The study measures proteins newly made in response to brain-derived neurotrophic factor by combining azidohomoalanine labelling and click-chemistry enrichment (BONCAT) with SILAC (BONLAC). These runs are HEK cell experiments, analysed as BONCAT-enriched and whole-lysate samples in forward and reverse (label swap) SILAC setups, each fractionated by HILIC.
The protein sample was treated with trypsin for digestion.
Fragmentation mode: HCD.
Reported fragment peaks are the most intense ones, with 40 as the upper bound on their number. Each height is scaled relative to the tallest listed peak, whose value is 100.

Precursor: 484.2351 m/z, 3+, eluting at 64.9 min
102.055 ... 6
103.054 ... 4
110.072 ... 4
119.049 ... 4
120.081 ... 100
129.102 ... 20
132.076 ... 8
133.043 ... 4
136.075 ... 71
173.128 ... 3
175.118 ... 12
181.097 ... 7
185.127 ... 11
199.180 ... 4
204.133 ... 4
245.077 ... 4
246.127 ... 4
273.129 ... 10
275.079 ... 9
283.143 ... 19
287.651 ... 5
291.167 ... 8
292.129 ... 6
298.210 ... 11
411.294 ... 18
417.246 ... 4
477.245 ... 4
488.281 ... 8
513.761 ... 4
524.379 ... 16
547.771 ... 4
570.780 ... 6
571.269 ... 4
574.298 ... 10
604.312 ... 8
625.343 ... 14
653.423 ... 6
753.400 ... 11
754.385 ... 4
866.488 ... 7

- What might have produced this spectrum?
  FYNC(cam)LQHALER [99%]

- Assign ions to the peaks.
  imm E (102.055) | imm H (110.072) | imm F (120.081) | imm C(cam) (133.043) | imm Y (136.075) | y1 (175.118) | internal-AL (185.127) | internal-NC(cam) (275.079) | a2 (283.143) | y3 (417.246) | y4 (488.281) | y8++ (513.761) | y9++ (570.780) | y5 (625.343) | y6 (753.400) | y7 (866.488)

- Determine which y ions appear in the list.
  y1, y3, y4, y5, y6, y7, y8 and y9.